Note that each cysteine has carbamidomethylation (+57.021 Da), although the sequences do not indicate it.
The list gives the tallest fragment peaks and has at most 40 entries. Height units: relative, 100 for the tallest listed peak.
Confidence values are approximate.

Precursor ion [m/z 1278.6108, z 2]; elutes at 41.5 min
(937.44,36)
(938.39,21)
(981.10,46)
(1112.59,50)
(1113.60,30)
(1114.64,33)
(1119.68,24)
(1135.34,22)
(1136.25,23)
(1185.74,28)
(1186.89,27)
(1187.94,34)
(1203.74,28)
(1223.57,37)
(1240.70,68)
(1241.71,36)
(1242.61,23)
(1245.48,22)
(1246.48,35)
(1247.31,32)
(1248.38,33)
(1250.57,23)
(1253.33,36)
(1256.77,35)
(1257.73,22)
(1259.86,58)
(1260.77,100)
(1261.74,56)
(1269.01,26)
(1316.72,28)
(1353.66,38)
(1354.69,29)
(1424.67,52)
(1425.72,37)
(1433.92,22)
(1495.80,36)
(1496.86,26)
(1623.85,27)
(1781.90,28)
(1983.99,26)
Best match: VSYDNPVSAQAAIQSMNGFQIGMK, probability 0.90
Modifications: none
Chemical formula: C110H174N30O36S2
Calculated mass: 2555.2148 Da
Share of listed intensity explained: 41%
Bonds covered: 7 of 23
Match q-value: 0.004
Protein match: CUGBP Elav-like family member 1 (CELF1, Q92879)
Location: 447-470
Taxon: Homo sapiens
Precursor neutral mass: 2555.207 Da
Peak identities: y10 (1112.59); y10 isotope (1113.60); b11-18 (1114.64); y22^2+ or b12-18 (1185.74); b12 (1203.74); y11 (1240.70); y11 isotope (1241.71); b13 (1316.72); y12 (1353.66); y12 isotope (1354.69); y13 (1424.67); y13 isotope (1425.72); y14 (1495.80); y14 isotope (1496.86); y15 (1623.85); y17 (1781.90)

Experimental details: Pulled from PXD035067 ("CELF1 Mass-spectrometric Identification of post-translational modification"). The sample was sourced from Homo sapiens. The sample was digested using trypsin. Run on Orbitrap Fusion Lumos, fragmented with CID. Fragment tolerance: 0.5 m/z.